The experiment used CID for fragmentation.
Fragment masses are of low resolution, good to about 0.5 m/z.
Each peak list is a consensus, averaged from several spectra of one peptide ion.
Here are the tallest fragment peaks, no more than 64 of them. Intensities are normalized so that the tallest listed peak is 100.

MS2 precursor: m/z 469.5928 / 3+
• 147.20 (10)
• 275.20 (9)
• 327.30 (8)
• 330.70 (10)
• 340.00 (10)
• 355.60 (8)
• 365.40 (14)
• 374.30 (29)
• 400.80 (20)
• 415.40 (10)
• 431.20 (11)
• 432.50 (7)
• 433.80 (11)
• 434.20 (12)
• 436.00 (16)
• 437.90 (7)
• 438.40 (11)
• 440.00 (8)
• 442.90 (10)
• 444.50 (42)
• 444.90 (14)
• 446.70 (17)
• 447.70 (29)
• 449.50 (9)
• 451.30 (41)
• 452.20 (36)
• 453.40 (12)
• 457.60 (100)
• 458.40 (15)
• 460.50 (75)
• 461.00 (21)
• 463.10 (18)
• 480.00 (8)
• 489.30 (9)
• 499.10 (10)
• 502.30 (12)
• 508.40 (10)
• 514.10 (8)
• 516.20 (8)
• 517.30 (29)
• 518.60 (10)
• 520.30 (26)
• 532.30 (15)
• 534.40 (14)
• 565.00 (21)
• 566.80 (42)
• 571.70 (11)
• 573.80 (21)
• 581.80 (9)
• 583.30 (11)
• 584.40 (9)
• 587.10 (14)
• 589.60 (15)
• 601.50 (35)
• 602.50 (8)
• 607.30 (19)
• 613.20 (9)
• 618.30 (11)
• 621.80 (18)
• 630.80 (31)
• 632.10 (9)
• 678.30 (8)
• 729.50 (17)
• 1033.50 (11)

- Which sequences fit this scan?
  FSTLASAQQVVQK, probability 99%

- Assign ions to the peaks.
  y1 147.20 | y2 275.20 | b7-H2O++ 330.70 | b7++ 340.00 | y6++ 365.40 | y3 374.30 | y7++ 400.80 | y8++ 444.50 | y9++ 480.00 | b5-H2O 502.30 | b10-H2O++ 508.40 | b10++ 517.30 | b5 520.30 | b11++ 566.80 | y11++ 587.10 | y5 601.50 | y5 isotope 602.50 | b6 607.30 | b12++ or y12++ 630.80 | b7 678.30 | y6 729.50 | b10 1033.50

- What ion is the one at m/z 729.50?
  m/z 729.50 is labelled y6, which refers to the last 6 residues (QQVVQK), charge 1+.

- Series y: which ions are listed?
  y1, y2, y3, y5, y6, y7, y8, y9 and y11.